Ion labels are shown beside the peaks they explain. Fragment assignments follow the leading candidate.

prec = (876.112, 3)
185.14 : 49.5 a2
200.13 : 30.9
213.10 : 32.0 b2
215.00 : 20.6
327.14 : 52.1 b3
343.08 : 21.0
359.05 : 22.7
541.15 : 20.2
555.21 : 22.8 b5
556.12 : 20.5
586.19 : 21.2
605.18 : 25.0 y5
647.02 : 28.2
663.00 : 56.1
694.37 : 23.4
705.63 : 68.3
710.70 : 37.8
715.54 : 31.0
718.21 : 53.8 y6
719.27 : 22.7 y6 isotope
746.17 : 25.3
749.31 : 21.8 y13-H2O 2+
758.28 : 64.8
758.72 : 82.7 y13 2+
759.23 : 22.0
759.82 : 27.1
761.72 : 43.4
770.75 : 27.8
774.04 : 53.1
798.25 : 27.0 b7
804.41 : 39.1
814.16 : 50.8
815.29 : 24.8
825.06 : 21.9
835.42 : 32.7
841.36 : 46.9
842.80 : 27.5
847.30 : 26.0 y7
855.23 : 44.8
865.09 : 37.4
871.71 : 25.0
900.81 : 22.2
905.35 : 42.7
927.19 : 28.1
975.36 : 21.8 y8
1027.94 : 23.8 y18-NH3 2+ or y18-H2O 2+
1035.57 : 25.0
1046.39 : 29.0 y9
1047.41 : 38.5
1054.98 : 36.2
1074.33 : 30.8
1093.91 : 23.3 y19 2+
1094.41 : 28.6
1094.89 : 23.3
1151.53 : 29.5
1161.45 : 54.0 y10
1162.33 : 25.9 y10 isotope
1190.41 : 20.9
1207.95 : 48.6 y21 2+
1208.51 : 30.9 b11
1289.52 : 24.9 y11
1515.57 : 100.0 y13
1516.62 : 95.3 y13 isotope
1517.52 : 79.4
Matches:
1. IVNLDQDVTLPEKDAQELTAEER - 0.99
Calculated monoisotopic mass: 2625.3134 Da
Intensity explained: 39%
Cleavages seen: 14 of 22
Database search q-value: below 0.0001
Protein match: magnesium chelatase (Tery_3224, Q10ZI2)
Measured neutral mass: 2625.314 Da

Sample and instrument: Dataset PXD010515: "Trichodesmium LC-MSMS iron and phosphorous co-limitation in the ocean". The sample analysed here came from Trichodesmium erythraeum IMS101. The sample: strain: IMS101. The peptides result from digestion with trypsin. Acquisition was done on Orbitrap Fusion. MS2 resolution: low (0.5 m/z tolerance).